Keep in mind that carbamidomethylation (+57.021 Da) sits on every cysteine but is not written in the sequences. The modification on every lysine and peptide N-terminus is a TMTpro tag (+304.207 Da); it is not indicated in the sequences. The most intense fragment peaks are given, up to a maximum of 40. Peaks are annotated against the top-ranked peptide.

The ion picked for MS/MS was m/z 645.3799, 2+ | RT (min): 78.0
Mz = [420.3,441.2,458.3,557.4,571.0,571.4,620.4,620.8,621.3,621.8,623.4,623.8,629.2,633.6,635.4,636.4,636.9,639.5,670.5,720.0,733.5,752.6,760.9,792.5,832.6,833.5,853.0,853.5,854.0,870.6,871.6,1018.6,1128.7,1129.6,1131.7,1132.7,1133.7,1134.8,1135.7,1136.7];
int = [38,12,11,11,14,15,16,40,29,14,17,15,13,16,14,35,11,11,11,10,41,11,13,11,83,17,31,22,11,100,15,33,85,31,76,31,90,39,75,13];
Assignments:
- 458.3: y3+
- 557.4: y4+
- 670.5: y5+
- 870.6: y7+
- 420.3: b1+
- 620.4: b3+
- 733.5: b4+
- 832.6: b5+
- 1018.6: b6+
- 441.2: y3-NH3+
- 636.4: p-H2O++
- 833.5: b5+ M+1
- 871.6: y7+ M+1
Putative peptide: DTVIVWPR
Probability correct: 0.99
Modified residues: only the fixed ones; Chemical formula: C54[13C]7H97N13[15N]2O15; Precursor mass error: -0.9 ppm; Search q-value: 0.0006; Neutral mass: 1288.745 Da; Residues the ladder does not order: T2-V3, P7-R8

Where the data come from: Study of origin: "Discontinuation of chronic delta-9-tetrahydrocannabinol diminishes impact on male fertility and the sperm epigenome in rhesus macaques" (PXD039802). The sample under study is from Macaca mulatta. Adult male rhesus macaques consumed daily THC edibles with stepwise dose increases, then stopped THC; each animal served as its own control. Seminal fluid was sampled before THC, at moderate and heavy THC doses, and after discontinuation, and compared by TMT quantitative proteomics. Sample details: run type: fraction series; material: seminal fluid; mixed conditions: pre-THC, moderate THC, heavy THC and post-discontinuation samples plus pooled reference. Digestion enzyme: trypsin. Data acquired on Orbitrap Fusion. Fragment tolerance: 0.5 m/z.